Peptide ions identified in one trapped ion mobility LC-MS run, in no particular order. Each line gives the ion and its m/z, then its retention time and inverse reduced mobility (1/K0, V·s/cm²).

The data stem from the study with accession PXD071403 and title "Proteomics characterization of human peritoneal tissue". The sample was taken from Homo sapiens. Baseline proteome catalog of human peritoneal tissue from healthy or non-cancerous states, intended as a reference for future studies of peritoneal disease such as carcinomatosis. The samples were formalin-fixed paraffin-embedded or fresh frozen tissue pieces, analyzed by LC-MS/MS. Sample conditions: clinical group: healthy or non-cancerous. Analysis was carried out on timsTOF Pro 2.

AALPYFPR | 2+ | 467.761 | 44.1 min | 0.796
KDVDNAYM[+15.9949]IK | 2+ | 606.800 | 10.2 min | 0.938
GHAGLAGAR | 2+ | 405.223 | 2.6 min | 0.739
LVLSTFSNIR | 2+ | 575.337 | 51.2 min | 0.900
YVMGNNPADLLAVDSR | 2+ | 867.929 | 60.3 min | 1.074
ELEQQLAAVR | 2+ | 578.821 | 24.8 min | 0.900
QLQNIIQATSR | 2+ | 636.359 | 32.8 min | 0.939
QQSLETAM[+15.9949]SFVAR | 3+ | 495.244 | 35.1 min | 0.779
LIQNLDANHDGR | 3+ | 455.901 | 12.5 min | 0.767
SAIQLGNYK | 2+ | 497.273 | 25.3 min | 0.808
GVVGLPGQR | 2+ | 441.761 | 21.1 min | 0.782
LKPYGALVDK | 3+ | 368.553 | 18.7 min | 0.736
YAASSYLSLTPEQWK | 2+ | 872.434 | 62.9 min | 1.072
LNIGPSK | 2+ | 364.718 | 11.4 min | 0.723
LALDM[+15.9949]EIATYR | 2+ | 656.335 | 47.3 min | 0.961
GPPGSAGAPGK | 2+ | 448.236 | 4.1 min | 0.797
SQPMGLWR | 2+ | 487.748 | 36.2 min | 0.808
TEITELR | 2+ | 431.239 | 18.3 min | 0.786
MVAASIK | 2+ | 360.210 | 9.0 min | 0.706